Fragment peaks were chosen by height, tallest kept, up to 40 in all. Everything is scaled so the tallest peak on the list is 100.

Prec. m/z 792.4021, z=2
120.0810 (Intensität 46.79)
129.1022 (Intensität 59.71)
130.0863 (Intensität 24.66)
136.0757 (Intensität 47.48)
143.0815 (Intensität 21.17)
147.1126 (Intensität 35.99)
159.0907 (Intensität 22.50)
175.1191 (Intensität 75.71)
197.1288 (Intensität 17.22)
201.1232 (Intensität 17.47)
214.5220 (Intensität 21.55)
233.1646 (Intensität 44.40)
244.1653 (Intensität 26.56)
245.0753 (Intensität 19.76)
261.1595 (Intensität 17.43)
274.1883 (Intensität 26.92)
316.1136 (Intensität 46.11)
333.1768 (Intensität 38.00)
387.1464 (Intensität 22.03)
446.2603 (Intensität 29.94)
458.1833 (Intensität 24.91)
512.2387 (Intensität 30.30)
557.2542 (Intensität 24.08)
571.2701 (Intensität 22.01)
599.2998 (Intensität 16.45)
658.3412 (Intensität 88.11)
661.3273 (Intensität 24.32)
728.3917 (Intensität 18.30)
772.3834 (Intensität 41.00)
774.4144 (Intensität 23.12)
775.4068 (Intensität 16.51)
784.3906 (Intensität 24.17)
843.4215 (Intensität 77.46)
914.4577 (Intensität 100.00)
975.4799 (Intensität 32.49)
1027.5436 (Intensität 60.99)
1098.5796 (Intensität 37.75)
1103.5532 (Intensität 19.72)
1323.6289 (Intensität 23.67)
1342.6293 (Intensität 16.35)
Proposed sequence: AAVDEALAANPDIADK
Confidence: confident
Mods: none
Calculated mass: 1582.7839 Da
Error: +3.6 ppm
Matched intensity: 53%
Bonds covered: 10 of 15
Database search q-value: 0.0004
Order not shown by the fragments: V3-E5, P11-D12, A14-D15
Peaks accounted for:
120.0810 (Intensität 46.79) (?)
129.1022 (Intensität 59.71) (y1-H2O)
130.0863 (Intensität 24.66) (y1-NH3)
136.0757 (Intensität 47.48) (?)
143.0815 (Intensität 21.17) (b2)
147.1126 (Intensität 35.99) (y1)
159.0907 (Intensität 22.50) (?)
175.1191 (Intensität 75.71) (?)
197.1288 (Intensität 17.22) (?)
201.1232 (Intensität 17.47) (?)
214.5220 (Intensität 21.55) (?)
233.1646 (Intensität 44.40) (?)
244.1653 (Intensität 26.56) (?)
245.0753 (Intensität 19.76) (int. DE)
261.1595 (Intensität 17.43) (?)
274.1883 (Intensität 26.92) (?)
316.1136 (Intensität 46.11) (int. DEA)
333.1768 (Intensität 38.00) (y3)
387.1464 (Intensität 22.03) (?)
446.2603 (Intensität 29.94) (y4)
458.1833 (Intensität 24.91) (?)
512.2387 (Intensität 30.30) (int. PDIAD)
557.2542 (Intensität 24.08) (b6)
571.2701 (Intensität 22.01) (?)
599.2998 (Intensität 16.45) (?)
658.3412 (Intensität 88.11) (y6)
661.3273 (Intensität 24.32) (?)
728.3917 (Intensität 18.30) (?)
772.3834 (Intensität 41.00) (y7)
774.4144 (Intensität 23.12) (?)
775.4068 (Intensität 16.51) (?)
784.3906 (Intensität 24.17) (?)
843.4215 (Intensität 77.46) (y8)
914.4577 (Intensität 100.00) (y9)
975.4799 (Intensität 32.49) (?)
1027.5436 (Intensität 60.99) (y10)
1098.5796 (Intensität 37.75) (y11)
1103.5532 (Intensität 19.72) (?)
1323.6289 (Intensität 23.67) (?)
1342.6293 (Intensität 16.35) (?)

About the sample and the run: enzyme=trypsin. Fragmentation was carried out by HCD, with Q Exactive HF as the instrument.